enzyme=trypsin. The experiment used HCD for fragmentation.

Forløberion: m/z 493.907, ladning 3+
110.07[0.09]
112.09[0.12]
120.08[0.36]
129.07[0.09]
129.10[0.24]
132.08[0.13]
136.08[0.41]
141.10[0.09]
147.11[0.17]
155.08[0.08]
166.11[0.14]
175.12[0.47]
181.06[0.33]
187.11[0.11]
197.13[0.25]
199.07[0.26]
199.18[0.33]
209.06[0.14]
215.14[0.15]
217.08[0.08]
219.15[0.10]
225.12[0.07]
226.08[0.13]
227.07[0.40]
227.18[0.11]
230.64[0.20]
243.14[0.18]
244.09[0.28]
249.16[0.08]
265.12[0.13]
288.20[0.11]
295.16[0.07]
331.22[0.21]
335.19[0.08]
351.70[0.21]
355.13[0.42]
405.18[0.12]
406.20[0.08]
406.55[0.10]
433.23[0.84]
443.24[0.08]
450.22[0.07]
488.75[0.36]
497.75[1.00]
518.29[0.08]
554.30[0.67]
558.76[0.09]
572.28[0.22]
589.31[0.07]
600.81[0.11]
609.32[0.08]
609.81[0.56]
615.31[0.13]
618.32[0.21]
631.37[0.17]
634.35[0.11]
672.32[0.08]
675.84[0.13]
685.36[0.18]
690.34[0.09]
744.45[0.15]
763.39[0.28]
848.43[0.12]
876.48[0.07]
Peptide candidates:
1) EDQLEYLEERR 0.99
Modifications: none
Formula: C62H98N18O24
Monoisotopic mass: 1478.7001 Da
Intensity explained: 61%
Backbone bonds with an ion: 10 of 10
Measured neutral mass: 1478.699 Da
Residues whose order the peaks leave open: none
Peak assignments:
110.07[0.09] "unassigned"
112.09[0.12] "imm. R-NH3"
120.08[0.36] "unassigned"
129.07[0.09] "unassigned"
129.10[0.24] "unassigned"
132.08[0.13] "unassigned"
136.08[0.41] "imm. Y"
141.10[0.09] "unassigned"
147.11[0.17] "unassigned"
155.08[0.08] "unassigned"
166.11[0.14] "y2²⁺"
175.12[0.47] "y1"
181.06[0.33] "unassigned"
187.11[0.11] "unassigned"
197.13[0.25] "unassigned"
199.07[0.26] "unassigned"
199.18[0.33] "unassigned"
209.06[0.14] "unassigned"
215.14[0.15] "internal LE-CO"
217.08[0.08] "a2"
219.15[0.10] "unassigned"
225.12[0.07] "internal LE-H2O"
226.08[0.13] "unassigned"
227.07[0.40] "b2-H2O"
227.18[0.11] "unassigned"
230.64[0.20] "y3²⁺"
243.14[0.18] "internal LE"
244.09[0.28] "internal DQ"
249.16[0.08] "unassigned"
265.12[0.13] "unassigned"
288.20[0.11] "unassigned"
295.16[0.07] "y4²⁺"
331.22[0.21] "y2"
335.19[0.08] "unassigned"
351.70[0.21] "y5²⁺"
355.13[0.42] "b3-H2O"
405.18[0.12] "unassigned"
406.20[0.08] "internal LEY"
406.55[0.10] "unassigned"
433.23[0.84] "y6²⁺"
443.24[0.08] "y3-NH3"
450.22[0.07] "unassigned"
488.75[0.36] "y7-H2O²⁺"
497.75[1.00] "y7²⁺"
518.29[0.08] "unassigned"
554.30[0.67] "y8²⁺"
558.76[0.09] "unassigned"
572.28[0.22] "y4-NH3"
589.31[0.07] "y4"
600.81[0.11] "unassigned"
609.32[0.08] "y9-H2O²⁺"
609.81[0.56] "y9-NH3²⁺"
615.31[0.13] "unassigned"
618.32[0.21] "y9²⁺"
631.37[0.17] "unassigned"
634.35[0.11] "unassigned"
672.32[0.08] "unassigned"
675.84[0.13] "y10²⁺"
685.36[0.18] "y5-NH3"
690.34[0.09] "unassigned"
744.45[0.15] "unassigned"
763.39[0.28] "unassigned"
848.43[0.12] "y6-NH3"
876.48[0.07] "unassigned"